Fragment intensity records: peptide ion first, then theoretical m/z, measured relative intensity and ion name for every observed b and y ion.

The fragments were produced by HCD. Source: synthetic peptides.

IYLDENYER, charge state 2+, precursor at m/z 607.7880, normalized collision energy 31
[175.119]=12.4 (y1)
[277.155]=35.0 (b2)
[304.162]=1.8 (y2)
[390.239]=1.6 (b3)
[467.225]=4.6 (y3)
[505.266]=1.2 (b4)
[551.246]=1.9 (y8^2+)
[581.268]=9.6 (y4)
[710.310]=26.2 (y5)
[825.337]=54.4 (y6)
[938.421]=100.0 (y7)
[1101.485]=33.5 (y8)

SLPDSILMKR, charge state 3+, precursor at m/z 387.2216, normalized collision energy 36
[175.119]=100.0 (y1)
[201.123]=19.0 (b2)
[303.214]=7.6 (y2)
[434.254]=22.8 (y3)
[547.338]=46.7 (y4)
[660.423]=11.6 (y5)
[747.455]=34.6 (y6)
[862.482]=39.2 (y7)

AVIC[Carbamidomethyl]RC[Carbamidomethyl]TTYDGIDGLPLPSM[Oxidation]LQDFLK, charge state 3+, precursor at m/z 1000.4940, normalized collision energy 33
[147.113]=27.2 (y1)
[171.113]=34.5 (b2)
[260.197]=7.7 (y2)
[284.197]=8.0 (b3)
[407.265]=10.3 (y3)
[522.292]=18.4 (y4)
[547.781]=60.8 (y9^2+)
[600.329]=12.7 (b5)
[649.287]=10.6 (b11^2+)
[650.351]=22.5 (y5)
[652.850]=6.9 (y11^2+)
[760.359]=7.9 (b6)
[763.435]=19.2 (y6)
[861.407]=19.4 (b7)
[910.470]=14.0 (y7)
[962.455]=32.2 (b8)
[997.502]=19.6 (y8)
[1045.506]=13.5 (b19^2+)
[1094.555]=100.0 (y9)
[1125.518]=31.5 (b9)
[1207.639]=10.0 (y10)
[1297.566]=61.0 (b11)
[1304.692]=86.6 (y11)
[1525.677]=22.2 (b13)
[1582.699]=32.7 (b14)
[1695.783]=20.5 (b15)

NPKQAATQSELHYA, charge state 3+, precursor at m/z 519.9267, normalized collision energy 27
[212.103]=9.3 (b2)
[253.118]=20.9 (y2)
[305.669]=11.3 (b6^2+)
[356.193]=16.4 (b7^2+)
[360.172]=12.9 (y6^2+)
[390.177]=28.2 (y3)
[420.222]=9.1 (b8^2+)
[424.201]=16.1 (y7^2+)
[474.725]=15.9 (y8^2+)
[503.261]=27.5 (y4)
[539.294]=45.4 (b5)
[610.331]=52.6 (b6)
[632.304]=23.6 (y5)
[711.378]=13.5 (b7)
[719.336]=100.0 (y6)
[847.394]=23.1 (y7)
[948.442]=16.1 (y8)

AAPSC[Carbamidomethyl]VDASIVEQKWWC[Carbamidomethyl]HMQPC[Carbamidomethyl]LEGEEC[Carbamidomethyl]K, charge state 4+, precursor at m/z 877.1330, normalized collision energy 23
[143.081]=45.5 (b2)
[147.113]=13.6 (y1)
[240.134]=13.4 (b3)
[307.143]=27.8 (y2)
[327.166]=8.5 (b4)
[487.197]=8.1 (b5)
[561.234]=43.2 (y9^2+)
[622.250]=19.5 (y5)
[751.293]=12.2 (y6)
[759.313]=9.2 (y12^2+)
[769.325]=7.6 (y17^3+)
[812.339]=8.9 (y18^3+)
[859.361]=39.9 (b9)
[864.377]=11.4 (y7)
[932.368]=7.8 (y14^2+)
[935.747]=10.8 (y22^3+)
[974.089]=27.7 (y23^3+)
[1007.112]=33.7 (y24^3+)
[1025.407]=26.2 (y15^2+)
[1060.455]=43.6 (y25^3+)
[1089.455]=66.3 (y16^2+)
[1089.466]=66.3 (y26^3+)
[1121.460]=84.8 (y9)
[1121.817]=100.0 (y27^3+)
[1153.484]=9.6 (y17^2+)
[1200.557]=19.6 (b12)
[1218.005]=11.1 (y18^2+)
[1249.519]=11.7 (y10)
[1267.540]=19.3 (y19^2+)
[1324.082]=8.9 (y20^2+)
[1367.598]=14.9 (y21^2+)
[1380.559]=7.6 (y11)

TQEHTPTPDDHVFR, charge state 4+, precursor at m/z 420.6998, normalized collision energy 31
[175.119]=23.5 (y1)
[230.114]=11.4 (b2)
[248.611]=6.1 (b4^2+)
[279.661]=27.1 (y4^2+)
[295.812]=2.3 (y7^3+)
[299.135]=3.2 (b5^2+)
[322.187]=35.7 (y2)
[337.174]=36.0 (y5^2+)
[359.156]=4.2 (b3)
[361.845]=4.3 (y9^3+)
[394.688]=8.6 (y6^2+)
[421.256]=57.2 (y3)
[441.214]=4.9 (y11^3+)
[443.214]=100.0 (y7^2+)
[493.738]=15.3 (y8^2+)
[496.215]=13.2 (b4)
[542.265]=8.8 (y9^2+)
[558.315]=34.3 (y4)
[592.788]=5.5 (y10^2+)
[597.263]=4.6 (b5)
[673.342]=23.2 (y5)
[788.369]=23.7 (y6)
[885.421]=53.7 (y7)
[986.469]=7.8 (y8)
[1083.522]=3.1 (y9)

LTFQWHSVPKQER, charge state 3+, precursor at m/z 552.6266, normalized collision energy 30
[175.119]=38.6 (y1)
[215.139]=35.4 (b2)
[304.162]=7.3 (y2)
[329.188]=16.7 (y5^2+)
[490.767]=7.8 (y8^2+)
[583.807]=38.1 (y9^2+)
[647.836]=20.6 (y10^2+)
[657.368]=48.6 (y5)
[721.370]=100.0 (y11^2+)
[756.436]=7.3 (y6)
[771.894]=55.2 (y12^2+)
[843.468]=30.2 (y7)
[980.527]=13.6 (y8)
[1166.607]=6.8 (y9)

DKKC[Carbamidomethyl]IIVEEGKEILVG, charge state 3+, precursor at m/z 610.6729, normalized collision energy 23
[175.108]=31.9 (y2)
[244.129]=2.1 (b2)
[288.192]=3.2 (y3)
[323.173]=1.9 (b5^2+)
[379.715]=7.8 (b6^2+)
[429.249]=10.9 (b7^2+)
[493.771]=6.9 (b8^2+)
[558.292]=5.6 (b9^2+)
[650.850]=2.2 (b11^2+)
[715.435]=4.5 (y7)
[758.423]=6.6 (b6)
[771.913]=27.6 (b13^2+)
[793.945]=2.0 (y14^2+)
[828.455]=100.0 (b14^2+)
[844.477]=7.6 (y8)
[857.491]=3.3 (b7)
[973.520]=6.5 (y9)
[1072.589]=2.9 (y10)

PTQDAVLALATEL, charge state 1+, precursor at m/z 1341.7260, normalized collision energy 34
[199.108]=11.2 (b2)
[327.166]=45.9 (b3)
[362.192]=1.2 (y3)
[442.193]=89.8 (b4)
[513.230]=100.0 (b5)
[546.313]=0.8 (y5)
[612.299]=69.9 (b6)
[725.383]=33.7 (b7)
[796.420]=33.2 (b8)
[909.504]=6.5 (b9)
[980.541]=3.2 (b10)

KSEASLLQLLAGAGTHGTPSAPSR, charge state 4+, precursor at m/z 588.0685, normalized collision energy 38
[175.119]=23.8 (y1)
[216.134]=10.7 (b2)
[262.151]=3.1 (y2)
[307.666]=5.9 (y6^2+)
[308.669]=2.6 (b6^2+)
[359.204]=24.3 (y3)
[365.211]=11.2 (b7^2+)
[429.240]=12.7 (b8^2+)
[430.241]=9.5 (y4)
[455.230]=33.0 (y9^2+)
[485.782]=4.9 (b9^2+)
[503.246]=20.8 (b5)
[505.754]=9.3 (y10^2+)
[517.273]=8.1 (y5)
[534.265]=17.8 (y11^2+)
[569.784]=12.6 (y12^2+)
[598.294]=85.1 (y13^2+)
[606.353]=3.8 (b12^2+)
[614.326]=85.9 (y6)
[616.330]=67.9 (b6)
[633.813]=100.0 (y14^2+)
[690.355]=39.4 (y15^2+)
[715.373]=20.2 (y7)
[729.414]=30.4 (b7)
[746.897]=16.8 (y16^2+)
[772.395]=82.7 (y8)
[857.473]=42.1 (b8)
[909.454]=29.5 (y9)
[970.557]=19.9 (b9)
[1010.501]=3.8 (y10)
[1067.523]=7.8 (y11)
[1195.581]=3.8 (y13)
[1266.619]=3.3 (y14)

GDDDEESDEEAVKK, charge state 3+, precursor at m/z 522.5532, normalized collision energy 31
[147.113]=22.2 (y1)
[173.056]=57.8 (b2)
[275.208]=27.5 (y2)
[288.083]=15.3 (b3)
[352.203]=8.5 (y6^2+)
[374.276]=10.2 (y3)
[403.110]=3.1 (b4)
[409.716]=3.4 (y7^2+)
[445.313]=18.9 (y4)
[453.232]=29.2 (y8^2+)
[517.754]=33.5 (y9^2+)
[574.356]=18.4 (y5)
[582.275]=37.3 (y10^2+)
[639.788]=72.1 (y11^2+)
[697.302]=100.0 (y12^2+)
[703.398]=18.0 (y6)
[818.425]=22.7 (y7)
[905.457]=51.4 (y8)
[1034.500]=19.8 (y9)
[1163.543]=3.2 (y10)

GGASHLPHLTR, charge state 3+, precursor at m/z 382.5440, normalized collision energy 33
[115.050]=9.4 (b2)
[175.119]=23.7 (y1)
[186.087]=5.3 (b3)
[195.129]=0.3 (y3^2+)
[263.658]=15.0 (y4^2+)
[273.119]=0.6 (b4)
[276.167]=14.3 (y2)
[312.185]=16.4 (y5^2+)
[368.727]=4.4 (y6^2+)
[379.191]=1.8 (b8^2+)
[389.251]=36.6 (y3)
[410.178]=2.3 (b5)
[437.256]=6.3 (y7^2+)
[480.772]=7.5 (y8^2+)
[516.291]=2.0 (y9^2+)
[523.262]=3.4 (b6)
[526.310]=15.5 (y4)
[544.802]=0.5 (y10^2+)
[620.315]=0.7 (b7)
[623.362]=100.0 (y5)
[736.446]=18.6 (y6)
[873.505]=0.5 (y7)

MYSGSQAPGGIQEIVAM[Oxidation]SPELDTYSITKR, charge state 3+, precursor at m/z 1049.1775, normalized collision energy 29
[175.119]=22.3 (y1)
[295.111]=30.6 (b2)
[303.214]=6.3 (y2)
[382.143]=14.0 (b3)
[404.262]=17.7 (y3)
[439.165]=4.6 (b4)
[517.346]=5.9 (y4)
[526.197]=9.3 (b5)
[661.851]=24.6 (y11^2+)
[705.367]=16.5 (y12^2+)
[725.292]=36.5 (b7)
[767.441]=14.4 (y6)
[778.885]=7.3 (y13^2+)
[814.403]=15.1 (y14^2+)
[863.938]=9.8 (y15^2+)
[868.489]=33.2 (y7)
[983.516]=14.3 (y8)
[1096.600]=8.5 (y9)
[1211.120]=100.0 (y22^2+)
[1225.642]=7.4 (y10)
[1246.639]=27.0 (y23^2+)
[1306.573]=8.4 (b13)
[1322.695]=45.8 (y11)
[1409.727]=28.9 (y12)
[1556.762]=9.6 (y13)
[1627.800]=14.8 (y14)
[1726.868]=11.0 (y15)